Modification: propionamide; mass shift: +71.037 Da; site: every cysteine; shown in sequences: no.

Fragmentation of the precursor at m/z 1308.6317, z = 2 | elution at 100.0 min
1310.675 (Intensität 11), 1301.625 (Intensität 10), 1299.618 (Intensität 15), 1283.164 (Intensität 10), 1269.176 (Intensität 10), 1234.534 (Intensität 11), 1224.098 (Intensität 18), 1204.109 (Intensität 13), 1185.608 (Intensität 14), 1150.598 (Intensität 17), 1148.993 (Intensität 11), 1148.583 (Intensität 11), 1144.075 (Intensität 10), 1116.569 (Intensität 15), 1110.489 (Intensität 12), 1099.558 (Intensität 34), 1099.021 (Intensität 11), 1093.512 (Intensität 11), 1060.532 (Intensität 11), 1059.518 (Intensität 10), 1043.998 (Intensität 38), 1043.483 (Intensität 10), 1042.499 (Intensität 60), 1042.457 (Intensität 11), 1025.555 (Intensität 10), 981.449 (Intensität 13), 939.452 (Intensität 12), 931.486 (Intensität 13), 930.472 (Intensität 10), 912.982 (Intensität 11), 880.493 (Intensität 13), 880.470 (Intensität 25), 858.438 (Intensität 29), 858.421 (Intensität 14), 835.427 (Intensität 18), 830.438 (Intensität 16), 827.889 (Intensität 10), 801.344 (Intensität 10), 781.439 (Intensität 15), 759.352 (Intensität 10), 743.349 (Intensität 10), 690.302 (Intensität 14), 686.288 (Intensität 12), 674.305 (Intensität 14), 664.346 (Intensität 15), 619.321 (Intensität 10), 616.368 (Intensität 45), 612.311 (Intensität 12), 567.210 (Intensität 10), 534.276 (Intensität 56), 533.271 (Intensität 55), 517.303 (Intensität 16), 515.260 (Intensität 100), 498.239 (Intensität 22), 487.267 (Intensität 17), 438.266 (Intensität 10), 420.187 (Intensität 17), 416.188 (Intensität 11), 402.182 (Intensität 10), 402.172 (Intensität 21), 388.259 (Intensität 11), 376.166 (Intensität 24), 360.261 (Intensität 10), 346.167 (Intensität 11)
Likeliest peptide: GNFTLPEVAECFDEITYVELQK
Conf.: 0.90
Also possible: none found
Modified residues: only the fixed ones | Chemical formula: C118H178N26O39S | Error: +0.9 ppm | Intensity explained: 37% | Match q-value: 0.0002 | From protein: Heterogeneous nuclear ribonucleoprotein U (HNRNPU, Q00839) | Species: Homo sapiens | Precursor neutral mass: 2615.249 Da | Stretches of unproven order: G1-T4, P6-V8, A9-I15, T16-Y17, L20-K22
Assignments: 388.259 is y3 | 402.182 is b4-H2O | 420.187 is b4 | 515.260 is b5-H2O | 517.303 is y4 | 533.271 is b5 | 612.311 is b6-H2O | 616.368 is y5 | 830.438 is a8 | 858.438 is b8 | 880.470 is y7 | 1042.499 is y17++ | 1099.021 is y18++ | 1299.618 is precursor-H2O++

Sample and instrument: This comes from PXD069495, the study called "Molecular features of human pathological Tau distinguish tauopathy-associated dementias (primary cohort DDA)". Species of origin: Homo sapiens. Sample details: material: cerebral cortex; clinical group: Alzheimer disease; extract: sarkosyl-insoluble fraction. The digestion used trypsin. Which instrument? timsTOF Pro.